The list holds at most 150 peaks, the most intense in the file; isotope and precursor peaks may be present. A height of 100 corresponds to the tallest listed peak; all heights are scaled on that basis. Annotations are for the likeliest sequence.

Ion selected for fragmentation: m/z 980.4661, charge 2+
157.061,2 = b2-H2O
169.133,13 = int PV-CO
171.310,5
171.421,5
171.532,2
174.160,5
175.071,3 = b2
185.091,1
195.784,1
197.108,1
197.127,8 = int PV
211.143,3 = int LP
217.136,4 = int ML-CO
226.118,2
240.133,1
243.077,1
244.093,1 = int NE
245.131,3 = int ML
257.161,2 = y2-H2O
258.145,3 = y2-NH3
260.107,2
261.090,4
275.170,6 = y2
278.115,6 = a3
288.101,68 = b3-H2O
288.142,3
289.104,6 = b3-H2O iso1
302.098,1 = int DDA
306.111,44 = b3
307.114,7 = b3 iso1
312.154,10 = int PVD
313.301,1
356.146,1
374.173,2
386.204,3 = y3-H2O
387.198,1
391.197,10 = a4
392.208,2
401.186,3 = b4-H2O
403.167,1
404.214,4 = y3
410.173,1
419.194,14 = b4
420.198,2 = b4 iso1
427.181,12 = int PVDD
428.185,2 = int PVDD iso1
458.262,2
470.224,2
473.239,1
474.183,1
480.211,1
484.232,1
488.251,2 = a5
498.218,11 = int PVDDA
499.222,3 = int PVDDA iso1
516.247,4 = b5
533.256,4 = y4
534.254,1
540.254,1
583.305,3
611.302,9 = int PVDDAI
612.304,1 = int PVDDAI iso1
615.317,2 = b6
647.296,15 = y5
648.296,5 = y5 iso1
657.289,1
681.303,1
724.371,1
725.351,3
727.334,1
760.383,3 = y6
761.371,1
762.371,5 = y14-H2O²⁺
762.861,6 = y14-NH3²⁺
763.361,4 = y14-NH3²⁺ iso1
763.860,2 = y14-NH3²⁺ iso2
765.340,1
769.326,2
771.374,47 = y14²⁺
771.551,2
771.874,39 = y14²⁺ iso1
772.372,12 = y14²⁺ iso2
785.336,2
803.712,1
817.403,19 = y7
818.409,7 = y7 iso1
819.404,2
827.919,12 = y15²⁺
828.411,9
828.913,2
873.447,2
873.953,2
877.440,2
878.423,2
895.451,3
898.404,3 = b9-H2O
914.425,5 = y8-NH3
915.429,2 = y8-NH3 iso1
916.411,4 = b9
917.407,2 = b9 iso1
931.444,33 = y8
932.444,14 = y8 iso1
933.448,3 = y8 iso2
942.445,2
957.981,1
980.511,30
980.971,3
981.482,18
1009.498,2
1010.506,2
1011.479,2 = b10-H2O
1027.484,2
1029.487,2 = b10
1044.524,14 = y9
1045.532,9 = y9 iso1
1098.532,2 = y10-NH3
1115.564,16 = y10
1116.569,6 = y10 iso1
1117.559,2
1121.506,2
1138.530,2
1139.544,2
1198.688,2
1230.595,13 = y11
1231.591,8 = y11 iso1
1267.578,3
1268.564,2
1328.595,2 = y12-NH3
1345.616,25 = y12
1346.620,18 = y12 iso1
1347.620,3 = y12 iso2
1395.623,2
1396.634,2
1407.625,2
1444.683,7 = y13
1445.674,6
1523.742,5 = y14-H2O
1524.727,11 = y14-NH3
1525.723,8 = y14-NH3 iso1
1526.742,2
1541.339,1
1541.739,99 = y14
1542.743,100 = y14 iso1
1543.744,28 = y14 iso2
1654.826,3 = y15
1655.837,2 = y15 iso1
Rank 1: SSMLPVDDAINGLNEEQK
Est. probability: 99%
Close rivals: none in contention
Modifications: none; Monoisotopic mass: 1958.9255 Da; Precursor mass error: -4.0 ppm; Matched intensity: 83%; Bonds covered: 15 of 17; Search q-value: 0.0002; Source protein: Isovaleryl-CoA dehydrogenase, mitochondrial (Ivd, A0A9J7G720); Protein's organism: Cricetulus griseus; Order not fixed by the main ion series: Q17-K18

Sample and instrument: This one is from Cricetulus griseus. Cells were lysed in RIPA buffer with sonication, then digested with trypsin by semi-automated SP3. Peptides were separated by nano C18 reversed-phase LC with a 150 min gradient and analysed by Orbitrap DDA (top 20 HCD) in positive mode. The sample: strain: CHO-K1 (monoclonal antibody producing); material: cells; medium: SFM-II; treatment: 37 °C (no shift). The digestion used trypsin. Mass spectrometer: Orbitrap Eclipse. Fragmentation method: HCD.